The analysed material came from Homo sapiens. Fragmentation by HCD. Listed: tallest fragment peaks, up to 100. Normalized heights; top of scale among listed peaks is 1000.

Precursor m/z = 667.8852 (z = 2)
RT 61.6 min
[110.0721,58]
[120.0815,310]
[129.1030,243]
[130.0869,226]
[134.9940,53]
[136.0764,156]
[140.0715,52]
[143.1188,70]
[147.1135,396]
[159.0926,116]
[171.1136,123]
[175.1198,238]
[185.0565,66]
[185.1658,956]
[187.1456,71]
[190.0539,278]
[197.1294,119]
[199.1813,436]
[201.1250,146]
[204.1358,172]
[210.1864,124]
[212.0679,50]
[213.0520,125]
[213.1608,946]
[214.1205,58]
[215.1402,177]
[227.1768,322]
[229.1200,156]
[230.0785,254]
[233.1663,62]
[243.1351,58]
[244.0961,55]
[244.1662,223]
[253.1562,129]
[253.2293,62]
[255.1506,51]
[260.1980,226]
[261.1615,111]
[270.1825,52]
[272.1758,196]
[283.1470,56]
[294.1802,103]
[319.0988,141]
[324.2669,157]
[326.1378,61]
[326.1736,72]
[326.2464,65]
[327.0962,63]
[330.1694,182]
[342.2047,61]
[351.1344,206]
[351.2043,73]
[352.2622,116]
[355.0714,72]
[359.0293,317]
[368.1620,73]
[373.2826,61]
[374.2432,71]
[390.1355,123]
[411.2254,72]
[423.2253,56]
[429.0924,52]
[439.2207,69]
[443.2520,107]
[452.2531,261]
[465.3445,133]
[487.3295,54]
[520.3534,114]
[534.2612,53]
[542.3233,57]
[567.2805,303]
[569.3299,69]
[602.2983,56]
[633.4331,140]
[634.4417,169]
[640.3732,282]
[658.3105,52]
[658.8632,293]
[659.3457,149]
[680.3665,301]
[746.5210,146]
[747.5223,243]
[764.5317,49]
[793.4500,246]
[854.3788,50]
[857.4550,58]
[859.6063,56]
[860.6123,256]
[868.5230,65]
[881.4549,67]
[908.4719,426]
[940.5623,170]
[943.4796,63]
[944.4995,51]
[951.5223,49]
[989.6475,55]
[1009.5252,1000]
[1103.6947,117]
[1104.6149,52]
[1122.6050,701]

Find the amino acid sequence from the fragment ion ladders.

For the precursor at m/z 667.8852 in charge state 2+, the neutral mass is 1333.756 Da.

y series | from C-terminus | start H2O + H+ (19.018):
y1 147.1135: +128.0957 = K
y2 204.1358: +57.0223 = G
y3 351.2043: +147.0685 = F
y4 452.2531: +101.0488 = T
y5 567.2805: +115.0274 = D
y6 680.3665: +113.0860 = L/I
y7 793.4500: +113.0835 = L/I
y8 908.4719: +115.0219 = D
y9 1009.5252: +101.0533 = T
y10 1122.6050: +113.0798 = L/I
Remaining mass between the last y ion and MH+: 212.16 = a gap that could be L/I + V

From the N-terminus, the b series, with one proton (1.007) as its origin:
b2 213.1608: +212.1535 = a gap that could be L/I + V
b3 326.2464: +113.0856 = L/I
b5 542.3233: +216.0769 = a gap that could be D + T, or E + S

So far the sequence reads <212.1535>LTDLLDTFGK, with masses in place of the unread parts. I and L are not distinguished.

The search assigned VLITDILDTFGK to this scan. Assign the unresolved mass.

212.1535 Da is VL, whose residues add up to 212.152.
Whole peptide: calculated 1333.749 Da, measured 1333.756.

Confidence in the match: near certain, 99%
Annotation:
120.08,imm. F
129.10,y1-H2O
130.09,y1-NH3
147.11,y1
185.17,a2
204.14,y2
213.16,b2
326.25,b3
330.17,int(ITD)
342.20,int(DIL)
351.20,y3
443.25,int(LITD)
452.25,y4
542.32,b5
567.28,y5
680.37,y6
793.45,y7
908.47,y8
1009.53,y9
1122.61,y10